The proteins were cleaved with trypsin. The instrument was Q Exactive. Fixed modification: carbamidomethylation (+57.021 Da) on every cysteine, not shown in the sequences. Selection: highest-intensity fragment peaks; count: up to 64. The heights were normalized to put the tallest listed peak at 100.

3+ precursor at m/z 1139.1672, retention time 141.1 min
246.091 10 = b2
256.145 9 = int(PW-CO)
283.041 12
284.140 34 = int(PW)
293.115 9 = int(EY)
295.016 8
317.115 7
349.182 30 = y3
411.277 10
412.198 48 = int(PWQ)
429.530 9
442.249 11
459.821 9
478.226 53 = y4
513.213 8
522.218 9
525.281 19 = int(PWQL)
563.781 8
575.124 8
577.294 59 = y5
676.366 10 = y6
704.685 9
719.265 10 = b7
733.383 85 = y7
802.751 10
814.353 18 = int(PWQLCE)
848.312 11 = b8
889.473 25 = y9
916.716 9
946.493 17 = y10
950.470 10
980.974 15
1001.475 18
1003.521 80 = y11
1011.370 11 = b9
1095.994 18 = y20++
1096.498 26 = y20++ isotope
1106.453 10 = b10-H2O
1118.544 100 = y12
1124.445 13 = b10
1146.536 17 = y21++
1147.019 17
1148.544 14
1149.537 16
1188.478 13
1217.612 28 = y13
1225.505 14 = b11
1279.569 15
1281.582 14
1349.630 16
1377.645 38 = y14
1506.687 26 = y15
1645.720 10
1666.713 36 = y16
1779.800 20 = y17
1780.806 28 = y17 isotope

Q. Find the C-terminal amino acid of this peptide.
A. R, that is, arginine.

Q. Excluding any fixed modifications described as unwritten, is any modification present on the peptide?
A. No.

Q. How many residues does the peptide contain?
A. Length: 31 residues.

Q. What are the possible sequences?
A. {"MNEDTGAEYLTPWQLCECVDGGGVGVVESSR": "99%"}

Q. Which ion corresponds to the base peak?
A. The ion at m/z 1118.544 is y12, corresponding to the last 12 residues (DGGGVGVVESSR), charge 1+.

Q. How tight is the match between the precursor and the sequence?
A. The computed m/z is 1139.1674; the error is therefore -0.1 ppm.

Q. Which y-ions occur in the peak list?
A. y3, y4, y5, y6, y7, y9, y10, y11, y12, y13, y14, y15, y16, y17, y20 and y21.

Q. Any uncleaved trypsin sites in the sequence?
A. None.